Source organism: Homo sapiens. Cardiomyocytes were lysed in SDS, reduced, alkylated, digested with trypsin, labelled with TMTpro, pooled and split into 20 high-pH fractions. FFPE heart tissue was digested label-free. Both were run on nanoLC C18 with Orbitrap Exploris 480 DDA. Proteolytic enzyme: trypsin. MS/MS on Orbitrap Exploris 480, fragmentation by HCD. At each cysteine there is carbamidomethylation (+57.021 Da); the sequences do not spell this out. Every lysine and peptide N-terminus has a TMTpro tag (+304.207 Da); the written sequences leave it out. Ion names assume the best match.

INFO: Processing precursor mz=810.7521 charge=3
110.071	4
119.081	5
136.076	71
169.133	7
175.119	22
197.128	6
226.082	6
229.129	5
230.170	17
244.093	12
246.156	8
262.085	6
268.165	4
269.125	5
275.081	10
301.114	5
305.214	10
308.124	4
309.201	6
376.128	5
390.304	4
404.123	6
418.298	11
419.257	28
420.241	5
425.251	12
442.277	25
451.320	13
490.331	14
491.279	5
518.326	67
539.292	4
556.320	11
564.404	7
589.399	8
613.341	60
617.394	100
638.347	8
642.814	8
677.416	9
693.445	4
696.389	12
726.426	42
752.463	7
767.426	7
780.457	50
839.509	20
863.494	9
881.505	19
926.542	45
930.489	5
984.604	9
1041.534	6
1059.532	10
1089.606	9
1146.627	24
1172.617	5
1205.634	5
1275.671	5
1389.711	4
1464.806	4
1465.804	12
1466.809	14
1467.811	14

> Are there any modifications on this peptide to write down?
No modification to report.

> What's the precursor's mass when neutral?
It is 2429.234 Da, since (m/z − 1.00728) × 3 gives that value.

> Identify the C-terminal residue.
Arginine, symbol R.

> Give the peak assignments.
175.119 -> y1 +R, 246.156 -> y2 +A, 442.277 -> y4 +PV, 556.320 -> y5 +N, 613.341 -> y6 +G, 726.426 -> y7 +I, 839.509 -> y8 +L, 926.542 -> y9 +S, 1089.606 -> y10 +Y, 1146.627 -> y11 +G, 1275.671 -> y12 +E, 1389.711 -> y13 +N, 419.257 -> b1 +N, 518.326 -> b2 +V, 617.394 -> b3 +V, 780.457 -> b4 +Y, 881.505 -> b5 +T, 1041.534 -> b6 +C, 229.129 -> y2-NH3, 425.251 -> y4-NH3, 539.292 -> y5-NH3, 863.494 -> b5-H2O, 490.331 -> a2, 589.399 -> a3, 752.463 -> a4, 169.133 -> internal PV-CO, 197.128 -> internal PV, 226.082 -> internal NE-H2O, 244.093 -> internal NE, 262.085 -> internal TC, 268.165 -> internal PVA, 269.125 -> internal GNP, 275.081 -> internal CN, 301.114 -> internal NEG, 308.124 -> internal GYS, 376.128 -> internal TCN, 404.123 -> internal CNE, 136.076 -> immonium Y, 305.214 -> tag ion

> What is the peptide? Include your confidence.
NVVYTCNEGYSLIGNPVAR (confidence 99%)

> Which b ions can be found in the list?
b1, b2, b3, b4, b5 and b6.

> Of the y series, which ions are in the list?
y1, y2, y4, y5, y6, y7, y8, y9, y10, y11, y12 and y13.